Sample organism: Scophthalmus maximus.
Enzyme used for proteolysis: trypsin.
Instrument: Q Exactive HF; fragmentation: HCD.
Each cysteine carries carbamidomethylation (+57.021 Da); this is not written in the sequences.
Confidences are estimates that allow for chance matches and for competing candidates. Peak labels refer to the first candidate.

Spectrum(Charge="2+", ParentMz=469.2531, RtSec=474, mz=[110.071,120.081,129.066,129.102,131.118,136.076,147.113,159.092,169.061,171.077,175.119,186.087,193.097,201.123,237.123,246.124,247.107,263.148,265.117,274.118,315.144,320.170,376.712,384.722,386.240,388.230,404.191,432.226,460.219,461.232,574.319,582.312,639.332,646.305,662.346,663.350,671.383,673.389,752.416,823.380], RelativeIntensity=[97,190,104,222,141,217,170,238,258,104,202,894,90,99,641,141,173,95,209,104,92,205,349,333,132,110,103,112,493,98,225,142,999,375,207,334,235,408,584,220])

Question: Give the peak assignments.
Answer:
147.113	y1 +K
386.240	y4 +PAA
574.319	y6 +TS
673.389	y7 +V
265.117	b2 +TY
129.102	y1-H2O
201.123	y2-NH3
247.107	b2-H2O
237.123	a2
136.076	imm. Y

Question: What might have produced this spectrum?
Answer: TYVTSPAAK, 99%

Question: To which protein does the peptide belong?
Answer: ferroxidase (CP, A0A8D3DZD5), residues 254 to 262; it is shared, with other genes numbering 2.

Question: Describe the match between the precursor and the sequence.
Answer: Calc. m/z 469.2531, error 0.0 ppm.